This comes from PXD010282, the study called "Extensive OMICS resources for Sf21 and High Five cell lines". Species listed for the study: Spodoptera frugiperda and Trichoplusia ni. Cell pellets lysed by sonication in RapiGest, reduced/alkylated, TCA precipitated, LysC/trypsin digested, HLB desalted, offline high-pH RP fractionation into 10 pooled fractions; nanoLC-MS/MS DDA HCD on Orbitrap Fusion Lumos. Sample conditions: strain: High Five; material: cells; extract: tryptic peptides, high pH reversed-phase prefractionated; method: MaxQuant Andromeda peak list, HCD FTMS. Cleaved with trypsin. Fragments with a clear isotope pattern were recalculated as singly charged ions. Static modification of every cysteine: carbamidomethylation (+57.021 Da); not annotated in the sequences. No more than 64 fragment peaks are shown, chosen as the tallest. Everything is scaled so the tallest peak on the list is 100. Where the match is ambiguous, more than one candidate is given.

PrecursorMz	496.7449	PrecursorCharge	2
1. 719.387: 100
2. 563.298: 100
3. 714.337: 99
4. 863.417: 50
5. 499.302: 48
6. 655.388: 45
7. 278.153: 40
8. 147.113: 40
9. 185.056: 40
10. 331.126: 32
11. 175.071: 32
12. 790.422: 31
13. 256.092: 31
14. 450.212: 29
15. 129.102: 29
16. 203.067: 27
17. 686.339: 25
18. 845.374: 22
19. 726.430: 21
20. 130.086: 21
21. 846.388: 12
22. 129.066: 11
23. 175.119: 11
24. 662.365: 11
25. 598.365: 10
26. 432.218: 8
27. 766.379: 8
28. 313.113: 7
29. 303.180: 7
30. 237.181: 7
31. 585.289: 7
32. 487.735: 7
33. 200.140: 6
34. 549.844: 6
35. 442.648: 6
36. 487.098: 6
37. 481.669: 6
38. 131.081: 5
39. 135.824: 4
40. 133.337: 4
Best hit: DSAGVLM(+15.99)QR
How sure: confident
Modified residues: oxidation on M7; Molecular formula: C39H69N13O15S; Mass error: -0.4 ppm; Explained intensity: 59%; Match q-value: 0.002; Observed mass: 991.475 Da; Stretches of unproven order: D1-S2
Interpreted peaks: 175.119: y1; 303.180: y2; 450.212: y3; 563.298: y4; 662.365: y5; 719.387: y6; 790.422: y7; 203.067: b2; 331.126: b4; 499.302: y4-CH4SO; 598.365: y5-CH4SO; 655.388: y6-CH4SO; 726.430: y7-CH4SO; 185.056: b2-H2O; 256.092: b3-H2O; 313.113: b4-H2O; 175.071: a2; 487.735: p-H2O++; 129.066: internal-AG